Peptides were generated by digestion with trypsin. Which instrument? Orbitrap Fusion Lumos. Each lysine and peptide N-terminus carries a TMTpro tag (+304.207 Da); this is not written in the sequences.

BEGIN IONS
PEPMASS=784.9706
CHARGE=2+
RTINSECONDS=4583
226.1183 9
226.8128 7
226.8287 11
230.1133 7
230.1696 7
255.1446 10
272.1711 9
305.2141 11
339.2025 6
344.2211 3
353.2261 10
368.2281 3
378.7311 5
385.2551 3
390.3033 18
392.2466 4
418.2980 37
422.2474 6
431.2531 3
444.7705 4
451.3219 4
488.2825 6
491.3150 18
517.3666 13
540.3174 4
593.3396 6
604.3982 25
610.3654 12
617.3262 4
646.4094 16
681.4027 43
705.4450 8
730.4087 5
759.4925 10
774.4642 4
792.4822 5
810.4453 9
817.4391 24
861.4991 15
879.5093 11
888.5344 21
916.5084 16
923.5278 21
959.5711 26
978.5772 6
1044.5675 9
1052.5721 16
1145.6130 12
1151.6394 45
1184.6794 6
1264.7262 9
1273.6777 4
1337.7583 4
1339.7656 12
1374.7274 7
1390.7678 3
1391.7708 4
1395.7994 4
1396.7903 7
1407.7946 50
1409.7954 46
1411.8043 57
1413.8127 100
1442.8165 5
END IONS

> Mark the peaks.
255.1446 -> y2-NH3, 272.1711 -> y2, 305.2141 -> cleaved tag, 339.2025 -> int. PQL, 368.2281 -> y3-NH3, 385.2551 -> y3, 390.3033 -> a1, 418.2980 -> b1, 517.3666 -> b2, 593.3396 -> y5-NH3, 610.3654 -> y5, 646.4094 -> b3, 681.4027 -> y6, 759.4925 -> b4, 810.4453 -> y7, 888.5344 -> b5, 923.5278 -> y8, 959.5711 -> b6, 1052.5721 -> y9, 1151.6394 -> y10, 1184.6794 -> b8

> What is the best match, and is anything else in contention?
{"IVELEAPQLPR": "99%"}
Further peaks fit a co-eluting peptide: SVITSSVTQTQVSLELAER/3 at m/z 784.77, with 488.2825 -> y4, 491.3150 -> b2, 604.3982 -> b3, 617.3262 -> y5, 705.4450 -> b4, 730.4087 -> y6, 792.4822 -> b5, 817.4391 -> y7, 879.5093 -> b6, 916.5084 -> y8, 978.5772 -> b7, 1044.5675 -> y9, 1145.6130 -> y10, 1273.6777 -> y11, 1374.7274 -> y12